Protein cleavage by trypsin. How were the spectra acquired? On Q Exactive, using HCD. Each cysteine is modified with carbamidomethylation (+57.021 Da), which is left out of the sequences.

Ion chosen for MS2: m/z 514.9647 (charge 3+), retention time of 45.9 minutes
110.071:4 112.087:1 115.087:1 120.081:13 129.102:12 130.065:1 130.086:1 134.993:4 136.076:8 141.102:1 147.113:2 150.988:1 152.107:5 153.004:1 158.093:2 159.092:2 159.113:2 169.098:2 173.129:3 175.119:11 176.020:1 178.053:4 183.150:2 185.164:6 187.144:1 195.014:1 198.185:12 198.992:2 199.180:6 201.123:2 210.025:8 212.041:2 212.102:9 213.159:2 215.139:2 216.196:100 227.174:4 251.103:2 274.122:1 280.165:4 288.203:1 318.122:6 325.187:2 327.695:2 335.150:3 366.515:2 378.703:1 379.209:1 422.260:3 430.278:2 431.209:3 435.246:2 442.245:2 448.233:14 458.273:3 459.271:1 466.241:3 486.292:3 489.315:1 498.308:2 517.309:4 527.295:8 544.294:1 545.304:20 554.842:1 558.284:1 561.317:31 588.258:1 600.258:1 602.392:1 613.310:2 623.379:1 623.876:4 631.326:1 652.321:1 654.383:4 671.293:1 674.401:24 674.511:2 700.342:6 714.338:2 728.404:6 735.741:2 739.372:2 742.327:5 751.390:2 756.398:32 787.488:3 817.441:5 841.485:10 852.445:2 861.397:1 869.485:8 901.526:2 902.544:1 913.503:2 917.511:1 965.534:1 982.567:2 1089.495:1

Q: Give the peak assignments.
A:
112.087 Imm-R-NH3
158.093 y1-NH3
175.119 y1
318.122 y2-NH3
325.187 internal PNI
335.150 y2
378.703 b7(2+)
430.278 a4
431.209 y3-NH3
435.246 b8(2+)
448.233 y3
458.273 b4
517.309 a5
527.295 b5-H2O
544.294 y4-NH3
545.304 b5
561.317 y4
674.401 y5
739.372 b7-NH3
756.398 b7
787.488 y6
841.485 a8
869.485 b8
901.526 y7
965.534 b9-NH3
982.567 b9

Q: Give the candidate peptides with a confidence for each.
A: RSTLSPNIIILCR (99%)
Probably co-isolated: TKKPWSLSFSFGR, 3+, precursor 514.28. Ions: y3 379.209, y4 466.241, y5 613.310, y6 700.342, b6 728.404